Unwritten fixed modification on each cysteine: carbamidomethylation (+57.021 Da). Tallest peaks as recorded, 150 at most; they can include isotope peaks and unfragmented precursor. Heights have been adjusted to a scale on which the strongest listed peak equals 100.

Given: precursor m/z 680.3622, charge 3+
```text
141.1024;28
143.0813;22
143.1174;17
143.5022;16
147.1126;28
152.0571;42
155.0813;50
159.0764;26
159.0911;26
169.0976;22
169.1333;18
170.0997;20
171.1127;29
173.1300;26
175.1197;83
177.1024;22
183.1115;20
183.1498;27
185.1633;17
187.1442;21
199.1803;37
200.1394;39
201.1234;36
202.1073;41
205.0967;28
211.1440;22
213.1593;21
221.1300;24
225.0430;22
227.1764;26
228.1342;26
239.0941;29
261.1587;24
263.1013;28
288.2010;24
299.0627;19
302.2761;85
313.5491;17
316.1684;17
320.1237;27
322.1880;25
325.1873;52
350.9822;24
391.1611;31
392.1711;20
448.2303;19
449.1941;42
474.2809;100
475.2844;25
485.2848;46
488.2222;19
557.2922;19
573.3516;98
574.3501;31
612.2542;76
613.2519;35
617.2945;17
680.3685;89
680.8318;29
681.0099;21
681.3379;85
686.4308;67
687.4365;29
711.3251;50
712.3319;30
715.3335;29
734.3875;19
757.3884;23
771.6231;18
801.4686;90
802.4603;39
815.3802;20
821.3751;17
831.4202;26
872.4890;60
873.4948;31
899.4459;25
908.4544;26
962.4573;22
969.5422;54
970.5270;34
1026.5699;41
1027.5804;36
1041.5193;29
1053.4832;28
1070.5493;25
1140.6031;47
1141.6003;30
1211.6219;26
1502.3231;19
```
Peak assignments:
mz,ion
175.1197,y1
288.2010,y2
474.2809,y3
573.3516,y4
686.4308,y5
801.4686,y6
872.4890,y7
969.5422,y8
485.2848,y8++
1026.5699,y9
1140.6031,y10
391.1611,b4
488.2222,b5
715.3335,b7
899.4459,b9
1053.4832,b11-NH3
320.1237,internal GFD
325.1873,internal PLN
159.0911,Imm-W
475.2844,y3 isotope
574.3501,y4 isotope
687.4365,y5 isotope
873.4948,y7 isotope
1027.5804,y9 isotope
1141.6003,y10 isotope
Proposed sequence: AGFDPLNLANGPADLVWLR - 0.99
Calculated monoisotopic mass: 2038.0636 Da
Precursor mass error: +0.6 ppm
Intensity explained: 37%
Backbone bonds with an ion: 13 of 18
From protein: Light harvesting complex protein (LHCP28, D7FPU7)
Taxon: Ectocarpus siliculosus
Order not fixed by the main ion series: A1-D4, L6-N7, L8-A9

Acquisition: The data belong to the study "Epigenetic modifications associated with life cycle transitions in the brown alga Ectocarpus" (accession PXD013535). The specimen is from Ectocarpus siliculosus. Recorded for this sample: strain: Ec32; material: histones from isolated nuclei; extract: acid-extracted histones, SDS-PAGE gel band, protease digest. The proteins had been digested by trypsin. Run on Q Exactive HF-X, fragmented with HCD.